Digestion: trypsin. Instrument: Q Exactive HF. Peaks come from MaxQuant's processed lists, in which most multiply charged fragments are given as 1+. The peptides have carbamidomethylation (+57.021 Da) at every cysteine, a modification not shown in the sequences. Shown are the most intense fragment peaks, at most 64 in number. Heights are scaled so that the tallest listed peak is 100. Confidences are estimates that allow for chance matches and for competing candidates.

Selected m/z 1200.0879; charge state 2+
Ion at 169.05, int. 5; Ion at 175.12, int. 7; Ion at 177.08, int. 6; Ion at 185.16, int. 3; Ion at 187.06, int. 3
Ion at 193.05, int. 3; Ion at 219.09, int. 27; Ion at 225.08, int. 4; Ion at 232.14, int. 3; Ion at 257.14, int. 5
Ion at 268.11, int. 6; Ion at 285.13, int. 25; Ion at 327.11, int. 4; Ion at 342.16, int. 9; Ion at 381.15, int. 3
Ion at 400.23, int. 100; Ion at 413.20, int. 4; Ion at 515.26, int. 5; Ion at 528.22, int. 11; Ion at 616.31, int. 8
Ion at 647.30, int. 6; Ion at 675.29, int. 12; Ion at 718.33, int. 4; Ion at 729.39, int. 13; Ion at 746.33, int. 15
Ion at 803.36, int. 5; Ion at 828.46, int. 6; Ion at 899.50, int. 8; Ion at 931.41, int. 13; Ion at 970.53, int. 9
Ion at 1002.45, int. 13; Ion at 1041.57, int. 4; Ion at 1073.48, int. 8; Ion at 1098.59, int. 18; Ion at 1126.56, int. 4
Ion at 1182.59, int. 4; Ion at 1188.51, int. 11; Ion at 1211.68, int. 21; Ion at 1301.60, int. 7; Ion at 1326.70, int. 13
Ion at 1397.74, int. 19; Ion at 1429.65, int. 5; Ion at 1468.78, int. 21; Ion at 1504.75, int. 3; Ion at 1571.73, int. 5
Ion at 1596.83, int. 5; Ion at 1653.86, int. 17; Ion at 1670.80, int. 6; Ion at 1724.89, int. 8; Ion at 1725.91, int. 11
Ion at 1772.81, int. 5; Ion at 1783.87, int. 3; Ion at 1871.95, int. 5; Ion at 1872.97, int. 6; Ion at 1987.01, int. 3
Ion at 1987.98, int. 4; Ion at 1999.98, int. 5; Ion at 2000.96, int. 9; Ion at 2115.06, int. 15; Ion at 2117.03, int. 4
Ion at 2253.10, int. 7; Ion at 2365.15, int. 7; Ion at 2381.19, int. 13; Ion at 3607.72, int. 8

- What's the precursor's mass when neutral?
  2398.161 Da, which is the difference m/z − 1.00728 multiplied by 2.

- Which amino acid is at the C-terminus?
  R, that is, arginine.

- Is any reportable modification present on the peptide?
  None to report.

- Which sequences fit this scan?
  FHGADFAGQAADLGAAAVLTDPAGR - very high, 99%

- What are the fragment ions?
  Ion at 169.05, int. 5 [none]; Ion at 175.12, int. 7 [y1]; Ion at 177.08, int. 6 [none]; Ion at 185.16, int. 3 [none]; Ion at 187.06, int. 3 [none]
Ion at 193.05, int. 3 [none]; Ion at 219.09, int. 27 [none]; Ion at 225.08, int. 4 [none]; Ion at 232.14, int. 3 [y2]; Ion at 257.14, int. 5 [a2]
Ion at 268.11, int. 6 [none]; Ion at 285.13, int. 25 [b2]; Ion at 327.11, int. 4 [none]; Ion at 342.16, int. 9 [b3]; Ion at 381.15, int. 3 [internal-HGAD]
Ion at 400.23, int. 100 [y4]; Ion at 413.20, int. 4 [b4]; Ion at 515.26, int. 5 [y5]; Ion at 528.22, int. 11 [b5]; Ion at 616.31, int. 8 [y6]
Ion at 647.30, int. 6 [a6]; Ion at 675.29, int. 12 [b6]; Ion at 718.33, int. 4 [a7]; Ion at 729.39, int. 13 [y7]; Ion at 746.33, int. 15 [b7]
Ion at 803.36, int. 5 [b8]; Ion at 828.46, int. 6 [y8]; Ion at 899.50, int. 8 [y9]; Ion at 931.41, int. 13 [b9]; Ion at 970.53, int. 9 [y10]
Ion at 1002.45, int. 13 [b10]; Ion at 1041.57, int. 4 [y11]; Ion at 1073.48, int. 8 [b11]; Ion at 1098.59, int. 18 [y12]; Ion at 1126.56, int. 4 [y24++]
Ion at 1182.59, int. 4 [none]; Ion at 1188.51, int. 11 [b12]; Ion at 1211.68, int. 21 [y13]; Ion at 1301.60, int. 7 [b13]; Ion at 1326.70, int. 13 [y14]
Ion at 1397.74, int. 19 [y15]; Ion at 1429.65, int. 5 [b15]; Ion at 1468.78, int. 21 [y16]; Ion at 1504.75, int. 3 [none]; Ion at 1571.73, int. 5 [b17]
Ion at 1596.83, int. 5 [y17]; Ion at 1653.86, int. 17 [y18]; Ion at 1670.80, int. 6 [b18]; Ion at 1724.89, int. 8 [y19]; Ion at 1725.91, int. 11 [y19 isotope]
Ion at 1772.81, int. 5 [none]; Ion at 1783.87, int. 3 [b19]; Ion at 1871.95, int. 5 [y20]; Ion at 1872.97, int. 6 [none]; Ion at 1987.01, int. 3 [y21]
Ion at 1987.98, int. 4 [none]; Ion at 1999.98, int. 5 [b21]; Ion at 2000.96, int. 9 [none]; Ion at 2115.06, int. 15 [y23]; Ion at 2117.03, int. 4 [none]
Ion at 2253.10, int. 7 [none]; Ion at 2365.15, int. 7 [none]; Ion at 2381.19, int. 13 [none]; Ion at 3607.72, int. 8 [none]

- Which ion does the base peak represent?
  At m/z 400.23 the ion is y4, which denotes the last 4 residues (PAGR), charge 1+.

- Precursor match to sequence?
  Against the calculated m/z of 1200.0906, the error is -2.2 ppm.

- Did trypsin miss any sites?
  Zero missed sites.

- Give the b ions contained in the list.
  b2, b3, b4, b5, b6, b7, b8, b9, b10, b11, b12, b13, b15, b17, b18, b19 and b21.